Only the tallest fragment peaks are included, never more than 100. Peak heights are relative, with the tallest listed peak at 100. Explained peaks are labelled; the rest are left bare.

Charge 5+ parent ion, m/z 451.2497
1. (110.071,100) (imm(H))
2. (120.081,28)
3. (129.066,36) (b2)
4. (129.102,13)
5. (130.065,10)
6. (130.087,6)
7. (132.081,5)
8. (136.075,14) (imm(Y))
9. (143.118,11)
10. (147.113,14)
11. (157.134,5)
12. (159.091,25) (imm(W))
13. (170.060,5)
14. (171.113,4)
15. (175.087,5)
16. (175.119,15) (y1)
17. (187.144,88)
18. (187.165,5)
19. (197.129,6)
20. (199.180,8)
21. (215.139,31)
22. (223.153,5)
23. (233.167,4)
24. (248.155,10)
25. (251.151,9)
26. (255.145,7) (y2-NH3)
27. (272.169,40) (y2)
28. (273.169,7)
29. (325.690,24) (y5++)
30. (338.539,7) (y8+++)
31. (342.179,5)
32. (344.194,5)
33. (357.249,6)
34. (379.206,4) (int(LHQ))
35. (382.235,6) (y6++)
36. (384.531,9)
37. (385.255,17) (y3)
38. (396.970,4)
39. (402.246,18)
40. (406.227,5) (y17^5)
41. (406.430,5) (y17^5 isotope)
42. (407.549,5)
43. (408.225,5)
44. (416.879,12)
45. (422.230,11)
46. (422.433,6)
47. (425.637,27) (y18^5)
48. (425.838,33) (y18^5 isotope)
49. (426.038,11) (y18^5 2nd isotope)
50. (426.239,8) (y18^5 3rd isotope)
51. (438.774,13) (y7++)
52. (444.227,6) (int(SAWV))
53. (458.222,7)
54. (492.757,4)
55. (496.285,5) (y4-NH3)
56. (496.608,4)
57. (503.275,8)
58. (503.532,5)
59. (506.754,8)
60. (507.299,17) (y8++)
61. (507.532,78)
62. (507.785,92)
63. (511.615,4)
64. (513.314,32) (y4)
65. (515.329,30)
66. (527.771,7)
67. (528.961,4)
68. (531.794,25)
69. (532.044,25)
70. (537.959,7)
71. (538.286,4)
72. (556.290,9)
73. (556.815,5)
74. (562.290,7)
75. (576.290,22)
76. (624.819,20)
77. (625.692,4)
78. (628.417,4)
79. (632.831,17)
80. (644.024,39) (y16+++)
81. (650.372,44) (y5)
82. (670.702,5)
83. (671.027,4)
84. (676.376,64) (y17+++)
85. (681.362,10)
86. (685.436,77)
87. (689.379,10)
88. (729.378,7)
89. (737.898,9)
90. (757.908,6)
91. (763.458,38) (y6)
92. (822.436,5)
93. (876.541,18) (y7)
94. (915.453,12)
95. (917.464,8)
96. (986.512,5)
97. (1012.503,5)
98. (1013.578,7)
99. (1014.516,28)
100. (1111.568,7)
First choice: GAPPGYRPSAWVHLLHQLPR - 99%
Modified residues: none
Likely interfering peptide: TLGILGLGR, charge 2, m/z 450.29; its peaks: 215.139 [b2] | 402.246 [y4] | 515.329 [y5] | 628.417 [y6] | 685.436 [y7]

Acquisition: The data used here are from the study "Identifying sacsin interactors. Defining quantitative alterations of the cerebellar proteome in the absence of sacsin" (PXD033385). Organisms in this study: Homo sapiens and Mus musculus. Experimental condition: strain: C57BL/6; material: cerebellum; genotype: Sacs knockout; extract: whole tissue lysate (8 M urea); method: Orbitrap Exploris 480. Digestion protease: trypsin. Fragmentation technique: HCD.